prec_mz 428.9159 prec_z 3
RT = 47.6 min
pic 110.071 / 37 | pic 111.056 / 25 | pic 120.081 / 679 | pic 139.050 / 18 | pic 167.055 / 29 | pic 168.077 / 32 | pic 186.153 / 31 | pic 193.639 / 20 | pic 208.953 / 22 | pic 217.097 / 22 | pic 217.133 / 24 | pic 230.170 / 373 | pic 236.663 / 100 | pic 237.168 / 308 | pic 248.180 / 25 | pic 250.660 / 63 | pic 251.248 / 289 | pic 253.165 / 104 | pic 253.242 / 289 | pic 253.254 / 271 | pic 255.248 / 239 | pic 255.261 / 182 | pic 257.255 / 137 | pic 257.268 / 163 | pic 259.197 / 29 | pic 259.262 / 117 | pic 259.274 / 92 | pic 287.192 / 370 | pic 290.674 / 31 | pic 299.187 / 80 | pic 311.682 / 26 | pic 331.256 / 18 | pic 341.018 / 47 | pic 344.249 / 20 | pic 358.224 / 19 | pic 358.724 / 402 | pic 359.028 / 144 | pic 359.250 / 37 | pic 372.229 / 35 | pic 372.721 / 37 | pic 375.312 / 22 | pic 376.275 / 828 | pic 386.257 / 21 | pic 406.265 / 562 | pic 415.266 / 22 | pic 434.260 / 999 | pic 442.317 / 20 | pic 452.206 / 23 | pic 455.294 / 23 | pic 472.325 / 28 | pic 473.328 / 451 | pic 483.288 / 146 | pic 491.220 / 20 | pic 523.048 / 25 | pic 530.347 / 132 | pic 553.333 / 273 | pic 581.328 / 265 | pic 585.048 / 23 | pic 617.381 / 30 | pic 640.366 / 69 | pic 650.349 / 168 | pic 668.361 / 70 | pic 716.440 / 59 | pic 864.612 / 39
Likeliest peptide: [TMT6plex]-GFFSSGPK[TMT6plex]
Match confidence: 99%
Mods: a TMT 6/10/11-plex tag on the N-terminus and a TMT 6/10/11-plex tag on K8; Formula: C55[13C]8H95N11[15N]2O15; Precursor error: -1.6 ppm; Cleavages seen: 7 of 7
Fragment matches: 434.260 [b2] | 376.275 [y1] | 120.081 [F immonium] | 406.265 [a2] | 473.328 [y2] | 230.170 [cleaved tag] | 287.192 [b1] | 237.168 [y2++] | 553.333 [a3] | 581.328 [b3] | 650.349 [b4-H2O] | 530.347 [y3] | 668.361 [b4] | 640.366 [a4] | 359.250 [y1-NH3] | 617.381 [y4] | 259.197 [a1]

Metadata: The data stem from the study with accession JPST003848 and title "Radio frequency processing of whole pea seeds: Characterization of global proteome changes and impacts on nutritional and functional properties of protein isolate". The biological source of the sample is Lathyrus oleraceus subsp. oleraceus. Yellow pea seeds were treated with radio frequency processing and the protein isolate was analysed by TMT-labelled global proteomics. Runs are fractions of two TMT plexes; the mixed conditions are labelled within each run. Experimental condition: material: seed protein isolate. The peptides result from digestion with trypsin. What were the spectra measured on? Q Exactive.